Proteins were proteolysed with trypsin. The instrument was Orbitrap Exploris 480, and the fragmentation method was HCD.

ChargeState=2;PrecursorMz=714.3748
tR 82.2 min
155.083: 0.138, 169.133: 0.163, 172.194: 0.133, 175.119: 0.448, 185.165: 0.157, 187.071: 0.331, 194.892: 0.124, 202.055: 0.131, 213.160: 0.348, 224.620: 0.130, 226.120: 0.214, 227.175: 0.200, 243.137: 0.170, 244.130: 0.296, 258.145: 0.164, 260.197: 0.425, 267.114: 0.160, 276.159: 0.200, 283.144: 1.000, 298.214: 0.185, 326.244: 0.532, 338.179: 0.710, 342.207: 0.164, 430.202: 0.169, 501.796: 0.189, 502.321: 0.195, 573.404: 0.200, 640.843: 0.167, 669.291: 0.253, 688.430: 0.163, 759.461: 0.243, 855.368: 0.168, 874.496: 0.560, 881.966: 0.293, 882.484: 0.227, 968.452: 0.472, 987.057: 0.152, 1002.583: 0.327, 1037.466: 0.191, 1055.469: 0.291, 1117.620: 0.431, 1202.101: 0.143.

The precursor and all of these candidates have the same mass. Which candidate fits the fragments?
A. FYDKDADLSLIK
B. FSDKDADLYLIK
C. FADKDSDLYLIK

Candidate A: FYDKDADLSLIK. b and y ion matches: 13 for A, 3 for B and 3 for C.

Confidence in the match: confident, 99%
Ions assigned: 187.071 [int(DA)] | 227.175 [int(LI)] | 244.130 [int(DK)] | 260.197 [y(2)] | 283.144 [a(2)] | 501.796 [y(9)(2+)] | 573.404 [y(5)] | 640.843 [y(11)(2+)] | 669.291 [b(5)] | 688.430 [y(6)] | 759.461 [y(7)] | 855.368 [b(7)] | 874.496 [y(8)] | 968.452 [b(8)] | 1002.583 [y(9)] | 1037.466 [b(9)-H2O] | 1055.469 [b(9)] | 1117.620 [y(10)]